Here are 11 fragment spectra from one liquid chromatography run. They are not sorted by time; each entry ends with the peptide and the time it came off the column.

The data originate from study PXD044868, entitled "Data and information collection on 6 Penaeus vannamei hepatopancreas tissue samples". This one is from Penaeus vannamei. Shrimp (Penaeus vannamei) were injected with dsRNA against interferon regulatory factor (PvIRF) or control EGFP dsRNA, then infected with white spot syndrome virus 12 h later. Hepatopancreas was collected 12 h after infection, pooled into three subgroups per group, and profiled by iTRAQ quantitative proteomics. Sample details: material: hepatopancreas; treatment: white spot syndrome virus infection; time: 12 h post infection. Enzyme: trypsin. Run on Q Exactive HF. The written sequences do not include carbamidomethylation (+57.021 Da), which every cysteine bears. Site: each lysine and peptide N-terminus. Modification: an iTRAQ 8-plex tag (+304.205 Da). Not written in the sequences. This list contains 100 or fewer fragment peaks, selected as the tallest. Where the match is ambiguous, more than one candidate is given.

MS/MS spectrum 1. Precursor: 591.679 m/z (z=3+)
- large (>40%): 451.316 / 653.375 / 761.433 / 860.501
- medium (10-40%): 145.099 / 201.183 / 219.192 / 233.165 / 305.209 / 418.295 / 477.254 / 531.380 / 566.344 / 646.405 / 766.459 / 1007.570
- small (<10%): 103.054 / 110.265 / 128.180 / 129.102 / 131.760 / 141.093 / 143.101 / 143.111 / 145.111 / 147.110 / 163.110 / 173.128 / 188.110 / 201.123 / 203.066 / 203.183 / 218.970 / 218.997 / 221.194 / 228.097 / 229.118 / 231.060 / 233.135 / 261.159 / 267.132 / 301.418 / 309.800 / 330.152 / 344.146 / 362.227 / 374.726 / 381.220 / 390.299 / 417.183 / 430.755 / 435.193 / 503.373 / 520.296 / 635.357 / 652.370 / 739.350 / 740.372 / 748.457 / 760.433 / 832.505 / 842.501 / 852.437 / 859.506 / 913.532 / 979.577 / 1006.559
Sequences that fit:
1. LLDDVFLSDK, probability 0.99
Labelled peaks:
* 173.128 = int(LS-28)
* 201.123 = int(LS)
* 203.066 = int(SD)
* 229.118 = int(LD)
* 231.060 = int(DD)
* 233.165 = int(FL-28)
* 261.159 = int(FL)
* 344.146 = int(LDD)
* 374.726 = y4-18^2
* 390.299 = a1
* 418.295 = b1
* 451.316 = y1
* 531.380 = b2
* 566.344 = y2
* 646.405 = b3
* 653.375 = y3
* 761.433 = b4
* 766.459 = y4
* 832.505 = a5
* 860.501 = b5
* 913.532 = y5
* 979.577 = a6
* 1007.570 = b6
Retention time: 54.3 min

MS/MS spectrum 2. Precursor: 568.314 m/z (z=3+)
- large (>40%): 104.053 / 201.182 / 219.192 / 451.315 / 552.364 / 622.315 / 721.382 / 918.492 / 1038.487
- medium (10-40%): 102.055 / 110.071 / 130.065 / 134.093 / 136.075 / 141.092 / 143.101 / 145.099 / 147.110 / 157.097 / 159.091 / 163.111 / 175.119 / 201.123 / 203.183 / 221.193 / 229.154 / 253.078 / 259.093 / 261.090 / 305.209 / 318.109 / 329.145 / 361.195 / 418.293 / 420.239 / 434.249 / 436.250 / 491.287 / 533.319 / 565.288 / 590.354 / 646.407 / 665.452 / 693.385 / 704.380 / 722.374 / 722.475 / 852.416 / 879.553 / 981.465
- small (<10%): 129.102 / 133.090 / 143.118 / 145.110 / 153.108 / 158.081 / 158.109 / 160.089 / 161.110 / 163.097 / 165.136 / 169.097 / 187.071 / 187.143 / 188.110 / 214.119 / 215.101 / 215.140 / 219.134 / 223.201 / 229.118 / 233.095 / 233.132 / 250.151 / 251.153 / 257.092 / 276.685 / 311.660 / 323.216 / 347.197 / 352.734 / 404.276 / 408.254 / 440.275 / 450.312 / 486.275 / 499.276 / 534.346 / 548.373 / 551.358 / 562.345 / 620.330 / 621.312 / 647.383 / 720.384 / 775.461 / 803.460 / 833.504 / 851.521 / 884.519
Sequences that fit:
1. MEGVMEGLTK, probability 0.99
Labelled peaks:
* 102.055 = immonium E
* 104.053 = immonium M
* 276.685 = y2^2
* 305.209 = tag ion
* 318.109 = int(MEG)
* 352.734 = y4-18^2
* 408.254 = a1
* 436.250 = b1
* 451.315 = y1
* 534.346 = y2-18
* 552.364 = y2
* 565.288 = b2
* 622.315 = b3
* 665.452 = y3
* 693.385 = a4
* 721.382 = b4
* 722.475 = y4
* 833.504 = y5-18
* 851.521 = y5
* 852.416 = b5
* 981.465 = b6
* 1038.487 = b7
Retention time: 46.4 min

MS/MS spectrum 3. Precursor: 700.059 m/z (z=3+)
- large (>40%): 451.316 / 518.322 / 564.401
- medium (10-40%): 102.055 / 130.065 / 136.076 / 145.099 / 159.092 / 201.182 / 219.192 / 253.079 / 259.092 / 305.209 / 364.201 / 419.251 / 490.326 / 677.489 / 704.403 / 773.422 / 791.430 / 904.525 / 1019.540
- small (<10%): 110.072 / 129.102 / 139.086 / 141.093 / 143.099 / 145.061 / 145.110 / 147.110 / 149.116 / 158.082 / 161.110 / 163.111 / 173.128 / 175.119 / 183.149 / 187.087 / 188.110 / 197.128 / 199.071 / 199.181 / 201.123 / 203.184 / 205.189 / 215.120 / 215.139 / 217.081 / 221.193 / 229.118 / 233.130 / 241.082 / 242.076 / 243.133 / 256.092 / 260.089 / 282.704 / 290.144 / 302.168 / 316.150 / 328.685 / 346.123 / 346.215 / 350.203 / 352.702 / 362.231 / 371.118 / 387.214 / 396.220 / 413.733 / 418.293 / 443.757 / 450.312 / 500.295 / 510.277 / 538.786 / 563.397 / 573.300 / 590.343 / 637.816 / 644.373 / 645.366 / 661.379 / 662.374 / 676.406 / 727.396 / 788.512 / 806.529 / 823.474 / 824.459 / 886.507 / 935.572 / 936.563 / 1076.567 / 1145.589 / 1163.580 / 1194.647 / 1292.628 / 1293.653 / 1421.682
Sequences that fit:
1. GGVWSLDGSEELLK, probability 0.99
Labelled peaks:
* 102.055 = immonium E
* 145.061 = int(GS)
* 159.092 = immonium W
* 173.128 = int(SL-28)
* 199.071 = int(SE-18)
* 201.123 = int(SL)
* 215.139 = int(EL-28)
* 217.081 = int(SE)
* 229.118 = int(LD)
* 241.082 = int(EE-18)
* 242.076 = int(DGS-18)
* 243.133 = int(EL)
* 259.092 = int(EE)
* 260.089 = int(DGS)
* 282.704 = y2^2
* 305.209 = tag ion
* 316.150 = int(SLD)
* 346.123 = int(SEE)
* 362.231 = b1
* 419.251 = b2
* 451.316 = y1
* 490.326 = a3
* 518.322 = b3
* 564.401 = y2
* 645.366 = y9-18^2
* 676.406 = a4
* 677.489 = y3
* 704.403 = b4
* 773.422 = b5-18
* 788.512 = y4-18
* 791.430 = b5
* 806.529 = y4
* 886.507 = b6-18
* 904.525 = b6
* 935.572 = y5
* 1019.540 = b7
* 1076.567 = b8
* 1145.589 = b9-18
* 1163.580 = b9
* 1194.647 = y8
* 1292.628 = b10
* 1421.682 = b11
Retention time: 49.6 min

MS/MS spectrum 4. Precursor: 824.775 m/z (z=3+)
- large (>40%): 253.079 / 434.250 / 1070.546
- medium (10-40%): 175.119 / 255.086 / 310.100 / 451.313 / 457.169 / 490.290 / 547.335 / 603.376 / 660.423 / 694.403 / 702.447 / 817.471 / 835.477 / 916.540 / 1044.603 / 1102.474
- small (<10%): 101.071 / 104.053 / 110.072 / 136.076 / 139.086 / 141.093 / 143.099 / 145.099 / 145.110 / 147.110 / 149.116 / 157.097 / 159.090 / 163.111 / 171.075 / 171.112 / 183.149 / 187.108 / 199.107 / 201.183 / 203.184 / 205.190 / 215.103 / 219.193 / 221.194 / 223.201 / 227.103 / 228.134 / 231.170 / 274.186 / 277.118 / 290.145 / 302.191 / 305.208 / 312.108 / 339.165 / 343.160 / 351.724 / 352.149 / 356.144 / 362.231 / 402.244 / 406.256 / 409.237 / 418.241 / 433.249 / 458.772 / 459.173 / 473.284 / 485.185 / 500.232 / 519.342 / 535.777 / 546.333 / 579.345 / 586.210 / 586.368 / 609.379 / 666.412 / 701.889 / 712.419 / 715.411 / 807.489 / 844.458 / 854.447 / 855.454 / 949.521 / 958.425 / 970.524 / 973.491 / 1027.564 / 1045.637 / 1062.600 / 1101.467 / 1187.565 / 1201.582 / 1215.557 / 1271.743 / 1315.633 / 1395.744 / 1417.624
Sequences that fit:
1. GQLVDVQLNMPEEEIAQVR, probability 0.99
Labelled peaks:
* 101.071 = immonium Q
* 104.053 = immonium M
* 175.119 = y1
* 274.186 = y2
* 343.160 = int(DVQ)
* 356.144 = int(PEE)
* 362.231 = b1
* 402.244 = y3
* 473.284 = y4
* 485.185 = int(PEEE)
* 490.290 = b2
* 535.777 = y9^2
* 586.368 = y5
* 603.376 = b3
* 702.447 = b4
* 715.411 = y6
* 817.471 = b5
* 844.458 = y7
* 916.540 = b6
* 973.491 = y8
* 1027.564 = b7-17
* 1044.603 = b7
* 1070.546 = y9
* 1201.582 = y10
* 1271.743 = b9
* 1315.633 = y11
Retention time: 50.8 min

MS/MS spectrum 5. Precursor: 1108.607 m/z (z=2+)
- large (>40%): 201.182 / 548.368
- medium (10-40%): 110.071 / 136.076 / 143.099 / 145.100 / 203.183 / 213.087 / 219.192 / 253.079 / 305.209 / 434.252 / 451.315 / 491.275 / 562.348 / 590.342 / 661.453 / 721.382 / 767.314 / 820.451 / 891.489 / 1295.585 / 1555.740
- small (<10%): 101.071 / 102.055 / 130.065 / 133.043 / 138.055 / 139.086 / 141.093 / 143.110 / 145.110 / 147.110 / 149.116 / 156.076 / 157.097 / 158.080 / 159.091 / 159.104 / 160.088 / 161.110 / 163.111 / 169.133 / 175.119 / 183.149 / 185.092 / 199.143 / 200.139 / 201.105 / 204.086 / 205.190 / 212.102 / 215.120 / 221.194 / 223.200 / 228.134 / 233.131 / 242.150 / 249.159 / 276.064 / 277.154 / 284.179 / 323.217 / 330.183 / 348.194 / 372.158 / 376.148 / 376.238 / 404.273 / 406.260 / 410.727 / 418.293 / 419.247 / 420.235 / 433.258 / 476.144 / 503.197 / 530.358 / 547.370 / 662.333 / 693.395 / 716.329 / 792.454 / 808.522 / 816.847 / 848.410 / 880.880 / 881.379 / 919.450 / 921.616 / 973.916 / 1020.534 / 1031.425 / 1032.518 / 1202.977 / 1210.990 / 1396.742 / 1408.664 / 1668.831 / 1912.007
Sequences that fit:
1. EGVMVAECDLFLPK, probability 0.90
Labelled peaks:
* 102.055 = immonium E
* 133.043 = immonium C(cam)
* 157.097 = int(GV)
* 276.064 = int(CD)
* 330.183 = int(VMV)
* 406.260 = a1
* 434.252 = b1
* 451.315 = y1
* 476.144 = int(AECD)
* 491.275 = b2
* 530.358 = y2-18
* 548.368 = y2
* 562.348 = a3
* 590.342 = b3
* 661.453 = y3
* 721.382 = b4
* 792.454 = a5
* 808.522 = y4
* 820.451 = b5
* 891.489 = b6
* 1020.534 = b7
* 1295.585 = b9
* 1396.742 = y9
* 1408.664 = b10
* 1555.740 = b11
* 1668.831 = b12
Retention time: 51.6 min

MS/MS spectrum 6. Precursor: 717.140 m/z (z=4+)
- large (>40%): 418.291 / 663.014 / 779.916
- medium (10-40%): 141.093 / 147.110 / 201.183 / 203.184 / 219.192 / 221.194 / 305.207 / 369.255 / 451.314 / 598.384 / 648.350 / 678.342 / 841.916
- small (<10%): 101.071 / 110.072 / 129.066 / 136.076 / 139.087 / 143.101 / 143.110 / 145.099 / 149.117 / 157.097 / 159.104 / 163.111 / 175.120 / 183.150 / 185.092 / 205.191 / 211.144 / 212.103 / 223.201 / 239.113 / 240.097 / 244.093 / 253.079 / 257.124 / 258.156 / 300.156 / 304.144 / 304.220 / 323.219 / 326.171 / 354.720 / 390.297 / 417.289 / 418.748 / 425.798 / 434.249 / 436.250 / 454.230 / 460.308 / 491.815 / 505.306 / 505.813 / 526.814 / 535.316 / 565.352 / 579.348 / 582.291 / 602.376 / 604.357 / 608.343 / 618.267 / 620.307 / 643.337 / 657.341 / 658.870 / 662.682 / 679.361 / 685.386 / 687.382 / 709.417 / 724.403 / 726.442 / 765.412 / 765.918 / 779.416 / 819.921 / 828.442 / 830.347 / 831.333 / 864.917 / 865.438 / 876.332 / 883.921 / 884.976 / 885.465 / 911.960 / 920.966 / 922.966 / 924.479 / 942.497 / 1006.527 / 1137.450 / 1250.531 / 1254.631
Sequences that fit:
1. EADKYTGGQPLDQQQFK, probability 0.99
Labelled peaks:
* 101.071 = immonium Q
* 136.076 = immonium Y
* 434.249 = b1
* 451.314 = y1
* 526.814 = b4^2
* 598.384 = y2
* 608.343 = b5^2
* 620.307 = b3
* 658.870 = b6^2
* 687.382 = b7^2
* 709.417 = y3-17
* 726.442 = y3
* 779.916 = b9^2
* 819.921 = b10-17^2
* 828.442 = b10^2
* 884.976 = b11^2
* 942.497 = b12^2
* 1006.527 = b13^2
Retention time: 32.4 min

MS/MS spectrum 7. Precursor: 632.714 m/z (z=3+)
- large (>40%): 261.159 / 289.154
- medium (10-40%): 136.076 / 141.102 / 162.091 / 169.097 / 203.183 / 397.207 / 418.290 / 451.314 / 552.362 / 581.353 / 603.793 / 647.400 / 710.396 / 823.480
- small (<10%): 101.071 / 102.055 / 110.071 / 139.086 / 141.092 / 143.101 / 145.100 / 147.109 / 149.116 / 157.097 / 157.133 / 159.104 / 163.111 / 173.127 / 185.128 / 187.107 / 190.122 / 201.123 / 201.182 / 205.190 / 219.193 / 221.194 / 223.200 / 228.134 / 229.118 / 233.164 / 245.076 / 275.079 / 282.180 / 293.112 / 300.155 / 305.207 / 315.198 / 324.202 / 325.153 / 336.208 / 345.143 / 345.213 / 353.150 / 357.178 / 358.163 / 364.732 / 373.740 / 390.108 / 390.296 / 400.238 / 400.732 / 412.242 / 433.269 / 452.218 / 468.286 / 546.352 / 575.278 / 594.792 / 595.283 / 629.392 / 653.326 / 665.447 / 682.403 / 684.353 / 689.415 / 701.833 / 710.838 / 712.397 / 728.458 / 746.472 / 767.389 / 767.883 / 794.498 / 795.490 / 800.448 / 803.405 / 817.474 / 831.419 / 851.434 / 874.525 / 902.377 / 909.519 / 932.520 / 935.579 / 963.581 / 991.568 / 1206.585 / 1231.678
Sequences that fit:
1. GAITVQLDELTK, probability 0.99
Labelled peaks:
* 101.071 = immonium Q
* 102.055 = immonium E
* 433.269 = b2
* 451.314 = y1
* 546.352 = b3
* 552.362 = y2
* 629.392 = b4-18
* 647.400 = b4
* 665.447 = y3
* 728.458 = b5-18
* 746.472 = b5
* 794.498 = y4
* 874.525 = b6
* 909.519 = y5
* 1231.678 = b9
Retention time: 46.1 min

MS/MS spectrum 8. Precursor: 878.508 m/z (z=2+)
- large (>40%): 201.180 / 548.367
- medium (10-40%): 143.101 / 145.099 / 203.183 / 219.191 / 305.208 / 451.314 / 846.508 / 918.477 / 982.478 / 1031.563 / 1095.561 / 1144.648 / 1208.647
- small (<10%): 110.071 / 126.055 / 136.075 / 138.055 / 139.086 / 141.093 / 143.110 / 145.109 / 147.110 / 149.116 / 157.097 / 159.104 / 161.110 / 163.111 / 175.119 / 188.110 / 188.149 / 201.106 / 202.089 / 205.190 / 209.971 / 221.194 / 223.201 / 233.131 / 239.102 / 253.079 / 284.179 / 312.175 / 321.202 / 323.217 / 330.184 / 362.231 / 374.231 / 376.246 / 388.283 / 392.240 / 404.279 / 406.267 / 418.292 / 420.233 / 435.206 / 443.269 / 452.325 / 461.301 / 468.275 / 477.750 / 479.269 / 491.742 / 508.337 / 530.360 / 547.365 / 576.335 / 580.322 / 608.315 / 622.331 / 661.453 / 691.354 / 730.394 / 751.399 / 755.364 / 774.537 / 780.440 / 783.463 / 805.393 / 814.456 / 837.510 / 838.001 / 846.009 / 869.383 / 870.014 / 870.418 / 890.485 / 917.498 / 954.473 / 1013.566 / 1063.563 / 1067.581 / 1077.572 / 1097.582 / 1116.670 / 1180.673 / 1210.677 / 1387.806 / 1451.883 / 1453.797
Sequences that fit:
1. SSEM[Oxidation]NILIPK, probability 0.99
Labelled peaks:
* 392.240 = b1
* 451.314 = y1
* 479.269 = b2
* 530.360 = y2-18
* 548.367 = y2
* 580.322 = a3
* 608.315 = b3
* 661.453 = y3
* 691.354 = b4-64
* 755.364 = b4
* 774.537 = y4
* 805.393 = b5-64
* 846.508 = p-64^2
* 869.383 = b5
* 918.477 = b6-64
* 982.478 = b6
* 1031.563 = b7-64
* 1095.561 = b7
* 1144.648 = b8-64
* 1208.647 = b8
Retention time: 35.8 min

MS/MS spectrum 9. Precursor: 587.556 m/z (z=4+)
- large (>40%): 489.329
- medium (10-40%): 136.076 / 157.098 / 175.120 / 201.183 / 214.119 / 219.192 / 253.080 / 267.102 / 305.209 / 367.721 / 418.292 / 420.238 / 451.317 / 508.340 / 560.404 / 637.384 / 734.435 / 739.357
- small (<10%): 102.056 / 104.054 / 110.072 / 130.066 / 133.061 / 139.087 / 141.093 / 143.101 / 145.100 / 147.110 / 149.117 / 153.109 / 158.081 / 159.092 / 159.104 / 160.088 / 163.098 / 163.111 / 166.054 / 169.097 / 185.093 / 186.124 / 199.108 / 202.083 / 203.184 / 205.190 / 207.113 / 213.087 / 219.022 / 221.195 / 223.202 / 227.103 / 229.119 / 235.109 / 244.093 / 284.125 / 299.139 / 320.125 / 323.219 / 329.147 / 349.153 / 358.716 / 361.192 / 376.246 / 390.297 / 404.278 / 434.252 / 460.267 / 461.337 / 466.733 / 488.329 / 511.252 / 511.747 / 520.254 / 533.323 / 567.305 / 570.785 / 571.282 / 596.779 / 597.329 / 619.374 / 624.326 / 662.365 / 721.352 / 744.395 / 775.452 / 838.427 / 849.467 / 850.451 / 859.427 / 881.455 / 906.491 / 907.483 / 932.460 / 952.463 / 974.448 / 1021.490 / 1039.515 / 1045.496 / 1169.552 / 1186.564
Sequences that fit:
1. DFGDVNSFVNVDPEGK, probability 0.99
Labelled peaks:
* 102.056 = immonium E
* 284.125 = int(PEG)
* 320.125 = int(FGD)
* 329.147 = int(DVN)
* 349.153 = int(NSF)
* 358.716 = y4-18^2
* 367.721 = y4^2
* 420.238 = b1
* 451.317 = y1
* 508.340 = y2
* 567.305 = b2
* 619.374 = y3-18
* 624.326 = b3
* 637.384 = y3
* 721.352 = b4-18
* 734.435 = y4
* 739.357 = b4
* 838.427 = b5
* 849.467 = y5
* 952.463 = b6
* 1021.490 = b7-18
* 1039.515 = b7
* 1169.552 = b8-17
* 1186.564 = b8
Retention time: 46.2 min

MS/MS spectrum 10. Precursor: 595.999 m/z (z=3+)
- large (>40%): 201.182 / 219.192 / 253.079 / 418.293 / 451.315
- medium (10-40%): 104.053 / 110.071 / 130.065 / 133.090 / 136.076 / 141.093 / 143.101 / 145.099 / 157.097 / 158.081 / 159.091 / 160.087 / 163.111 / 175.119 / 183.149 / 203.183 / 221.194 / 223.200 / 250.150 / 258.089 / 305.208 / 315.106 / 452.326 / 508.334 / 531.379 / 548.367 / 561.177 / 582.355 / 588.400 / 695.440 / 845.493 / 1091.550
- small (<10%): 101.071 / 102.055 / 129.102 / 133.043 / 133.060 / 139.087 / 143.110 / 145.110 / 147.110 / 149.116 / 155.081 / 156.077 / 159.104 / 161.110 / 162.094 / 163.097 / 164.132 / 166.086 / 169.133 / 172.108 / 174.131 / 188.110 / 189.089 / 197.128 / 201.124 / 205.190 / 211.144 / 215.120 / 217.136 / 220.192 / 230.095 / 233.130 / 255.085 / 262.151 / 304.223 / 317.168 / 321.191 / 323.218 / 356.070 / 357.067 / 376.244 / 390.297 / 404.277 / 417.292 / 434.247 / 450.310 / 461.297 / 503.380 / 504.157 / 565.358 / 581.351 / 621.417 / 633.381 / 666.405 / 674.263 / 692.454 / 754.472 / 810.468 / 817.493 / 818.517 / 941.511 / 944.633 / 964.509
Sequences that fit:
1. LLGPCMDLMK, probability 0.99
Labelled peaks:
* 104.053 = immonium M
* 133.043 = immonium C(cam)
* 390.297 = a1
* 418.293 = b1
* 451.315 = y1
* 503.380 = a2
* 504.157 = int(PCMD)
* 531.379 = b2
* 582.355 = y2
* 588.400 = b3
* 695.440 = y3
* 810.468 = y4
* 817.493 = a5
* 845.493 = b5
* 941.511 = y5
* 1091.550 = b7
Retention time: 50.0 min

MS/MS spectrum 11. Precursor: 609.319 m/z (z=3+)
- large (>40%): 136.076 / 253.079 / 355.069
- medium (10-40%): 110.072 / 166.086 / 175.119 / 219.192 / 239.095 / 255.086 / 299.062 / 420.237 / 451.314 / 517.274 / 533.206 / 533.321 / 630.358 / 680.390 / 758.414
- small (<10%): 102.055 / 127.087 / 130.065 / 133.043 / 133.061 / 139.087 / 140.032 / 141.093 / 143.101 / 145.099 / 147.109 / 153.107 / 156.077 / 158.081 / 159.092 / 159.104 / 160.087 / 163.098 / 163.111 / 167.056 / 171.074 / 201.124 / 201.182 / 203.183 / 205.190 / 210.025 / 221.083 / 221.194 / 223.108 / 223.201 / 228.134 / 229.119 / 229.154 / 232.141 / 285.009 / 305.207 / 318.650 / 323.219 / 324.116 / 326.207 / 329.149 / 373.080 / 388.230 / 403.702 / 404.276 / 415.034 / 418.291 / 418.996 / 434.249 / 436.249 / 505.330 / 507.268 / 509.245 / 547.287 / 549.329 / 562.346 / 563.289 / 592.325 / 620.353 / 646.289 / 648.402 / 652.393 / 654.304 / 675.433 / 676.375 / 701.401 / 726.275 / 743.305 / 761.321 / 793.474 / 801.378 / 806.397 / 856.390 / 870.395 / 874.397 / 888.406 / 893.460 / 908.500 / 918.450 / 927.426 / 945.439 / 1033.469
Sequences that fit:
1. DIFLDCGAIENVR, probability 0.99
Labelled peaks:
* 102.055 = immonium E
* 133.043 = immonium C(cam)
* 175.119 = y1
* 388.230 = y3
* 420.237 = b1
* 505.330 = a2
* 517.274 = y4
* 533.321 = b2
* 630.358 = y5
* 652.393 = a3
* 680.390 = b3
* 701.401 = y6
* 758.414 = y7
* 793.474 = b4
* 908.500 = b5
* 918.450 = y8
* 1033.469 = y9
Retention time: 47.4 min